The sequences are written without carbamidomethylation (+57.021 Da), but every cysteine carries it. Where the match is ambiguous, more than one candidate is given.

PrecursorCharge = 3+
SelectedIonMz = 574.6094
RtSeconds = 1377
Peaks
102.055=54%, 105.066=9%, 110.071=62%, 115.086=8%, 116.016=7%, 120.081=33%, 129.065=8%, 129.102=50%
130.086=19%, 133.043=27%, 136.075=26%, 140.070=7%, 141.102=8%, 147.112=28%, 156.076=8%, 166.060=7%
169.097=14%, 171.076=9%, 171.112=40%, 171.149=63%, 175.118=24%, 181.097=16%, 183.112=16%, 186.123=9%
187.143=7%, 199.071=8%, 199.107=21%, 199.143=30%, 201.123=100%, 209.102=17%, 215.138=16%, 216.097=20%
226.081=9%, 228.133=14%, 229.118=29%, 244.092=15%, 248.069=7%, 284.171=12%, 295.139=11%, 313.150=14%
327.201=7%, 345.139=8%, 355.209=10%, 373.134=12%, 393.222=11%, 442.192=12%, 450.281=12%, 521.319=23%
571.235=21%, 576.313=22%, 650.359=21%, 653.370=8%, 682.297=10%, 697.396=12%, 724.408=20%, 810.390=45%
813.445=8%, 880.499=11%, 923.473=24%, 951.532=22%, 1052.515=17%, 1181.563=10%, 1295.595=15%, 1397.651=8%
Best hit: VEPTNEEICEAFRK
Assignment confidence: 0.99
Modified residues: only the fixed ones
Theoretical neutral mass: 1720.8090 Da
Mass error: -1.5 ppm
Protein: Vitamin D-binding protein (GC, F6T0P6)
Location: 151-164
Precursor neutral mass: 1720.806 Da
Termini: one end was not made by the enzyme
Peak identities:
- 102.06: Imm-E
- 120.08: Imm-F
- 129.10: y1-18
- 130.09: y1-17
- 133.04: Imm-C(cam)
- 147.11: y1
- 201.12: a2
- 229.12: b2
- 295.14: internal-PTN-18
- 313.15: internal-PTN
- 345.14: internal-TNE
- 373.13: internal-NEE
- 442.19: internal-EPTN
- 450.28: y3
- 521.32: y4
- 571.24: internal-PTNEE
- 650.36: y5
- 810.39: y6
- 923.47: y7
- 1052.52: y8
- 1181.56: y9
- 1295.60: y10

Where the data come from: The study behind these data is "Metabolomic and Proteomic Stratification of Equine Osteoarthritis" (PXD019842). The sample was obtained from Equus caballus. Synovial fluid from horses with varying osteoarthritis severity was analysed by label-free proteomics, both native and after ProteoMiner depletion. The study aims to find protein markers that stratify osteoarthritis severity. The peptides come from proteins digested with trypsin. MS used: Q Exactive.